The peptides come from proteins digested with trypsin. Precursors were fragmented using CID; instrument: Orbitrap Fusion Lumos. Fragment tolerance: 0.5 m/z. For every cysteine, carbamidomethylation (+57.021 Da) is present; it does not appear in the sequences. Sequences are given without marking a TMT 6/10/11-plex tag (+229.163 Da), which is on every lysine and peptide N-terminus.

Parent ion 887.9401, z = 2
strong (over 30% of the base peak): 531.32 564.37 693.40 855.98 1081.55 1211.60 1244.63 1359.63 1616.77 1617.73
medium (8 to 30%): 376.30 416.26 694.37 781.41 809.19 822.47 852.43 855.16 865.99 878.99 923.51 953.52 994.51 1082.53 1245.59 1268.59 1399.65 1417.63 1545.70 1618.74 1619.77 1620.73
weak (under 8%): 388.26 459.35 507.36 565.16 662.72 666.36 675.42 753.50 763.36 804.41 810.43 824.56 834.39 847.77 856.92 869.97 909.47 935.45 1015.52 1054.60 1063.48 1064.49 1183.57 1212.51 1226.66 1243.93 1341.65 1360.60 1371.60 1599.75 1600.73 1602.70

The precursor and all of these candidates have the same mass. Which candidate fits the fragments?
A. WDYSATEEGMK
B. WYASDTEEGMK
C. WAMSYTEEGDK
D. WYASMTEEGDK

It's A: WDYSATEEGMK. In terms of matched b and y ions, the counts are 20 for A, 14 for B, 4 for C and 4 for D.

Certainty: very strong, 99%
Peak identities: {"y(1)": 376.30, "a(1)": 388.26, "b(1)": 416.26, "y(2)": 507.36, "b(2)": 531.32, "y(3)": 564.37, "a(3)": 666.36, "y(4)-18": 675.42, "y(4)": 693.40, "b(3)": 694.37, "a(4)": 753.50, "b(4)-18": 763.36, "b(4)": 781.41, "y(5)-18": 804.41, "y(5)": 822.47, "b(5)-18": 834.39, "b(5)": 852.43, "prec-18^2": 878.99, "y(6)": 923.51, "b(6)-18": 935.45, "b(6)": 953.52, "y(7)": 994.51, "a(7)": 1054.60, "y(8)-18": 1063.48, "y(8)": 1081.55, "b(7)": 1082.53, "a(8)": 1183.57, "b(8)": 1211.60, "b(8) isotope": 1212.51, "y(9)-18": 1226.66, "y(9)": 1244.63, "y(9) isotope": 1245.59, "b(9)": 1268.59, "y(10)-18": 1341.65, "y(10)": 1359.63, "y(10) isotope": 1360.60, "a(10)": 1371.60, "b(10)": 1399.65}